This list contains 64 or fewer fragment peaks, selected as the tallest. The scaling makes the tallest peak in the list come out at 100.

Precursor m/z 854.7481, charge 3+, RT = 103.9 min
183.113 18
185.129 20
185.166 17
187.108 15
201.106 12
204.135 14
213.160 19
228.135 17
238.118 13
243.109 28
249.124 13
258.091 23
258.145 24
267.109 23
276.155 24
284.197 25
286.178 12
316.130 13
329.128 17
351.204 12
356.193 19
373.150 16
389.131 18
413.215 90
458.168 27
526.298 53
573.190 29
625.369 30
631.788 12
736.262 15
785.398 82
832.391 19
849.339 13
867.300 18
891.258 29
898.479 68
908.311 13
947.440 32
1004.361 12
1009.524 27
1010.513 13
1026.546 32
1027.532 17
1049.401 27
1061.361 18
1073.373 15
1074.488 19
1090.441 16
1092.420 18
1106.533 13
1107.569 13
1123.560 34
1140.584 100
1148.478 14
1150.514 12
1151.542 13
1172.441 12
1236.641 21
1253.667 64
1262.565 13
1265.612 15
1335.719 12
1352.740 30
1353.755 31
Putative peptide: SM(+15.99)GGKEDLIWELLNQAQEH(+15.99)FGK
P(correct): 35%
Runners-up: something else, probability 65%
Observed mass: 2561.222 Da
Labelled peaks: y2 +GK (204.135); y3 +F (351.204); y7 (832.391); y9 +NQ (1074.488); y18++ (1107.569); b9 (947.440); b11 +WE (1262.565); b11++ (631.788); b19++ (1106.533); y2-NH3 (187.108); b5-CH4SO (413.215)

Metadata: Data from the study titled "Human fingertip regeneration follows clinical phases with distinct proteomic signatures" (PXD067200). Taxon: Homo sapiens. The proteins had been digested by trypsin. Data were collected on Q Exactive HF.